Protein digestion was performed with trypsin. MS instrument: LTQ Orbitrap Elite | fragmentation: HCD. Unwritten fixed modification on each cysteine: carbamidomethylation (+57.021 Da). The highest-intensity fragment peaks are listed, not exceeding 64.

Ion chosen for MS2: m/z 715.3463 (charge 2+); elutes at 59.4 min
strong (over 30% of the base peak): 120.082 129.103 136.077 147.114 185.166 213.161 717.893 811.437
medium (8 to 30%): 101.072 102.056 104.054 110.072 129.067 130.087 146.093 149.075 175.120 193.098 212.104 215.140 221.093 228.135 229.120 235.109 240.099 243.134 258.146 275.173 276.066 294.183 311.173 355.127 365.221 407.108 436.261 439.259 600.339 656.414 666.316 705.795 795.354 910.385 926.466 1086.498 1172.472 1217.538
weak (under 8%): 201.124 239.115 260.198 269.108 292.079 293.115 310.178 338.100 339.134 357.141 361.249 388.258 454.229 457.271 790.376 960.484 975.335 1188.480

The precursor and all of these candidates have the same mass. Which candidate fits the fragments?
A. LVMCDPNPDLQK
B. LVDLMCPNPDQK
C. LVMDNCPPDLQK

Option A, LVMCDPNPDLQK.

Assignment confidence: very strong
Peak assignments:
* 147.114 = y1
* 275.173 = y2
* 388.258 = y3
* 600.339 = y5
* 811.437 = y7
* 926.466 = y8
* 1086.498 = y9
* 1217.538 = y10
* 213.161 = b2
* 129.103 = y1-H2O
* 130.087 = y1-NH3
* 258.146 = y2-NH3
* 910.385 = b8-NH3
* 185.166 = a2
* 407.108 = MCD internal
* 454.229 = PDLQ internal
* 101.072 = imm Q
* 104.054 = imm M
Another precursor seems to contribute: QQDFDEDDAAFK/2 at m/z 714.80, with y2 294.183, y3 365.221, y4 436.261, y6 666.316, y7 795.354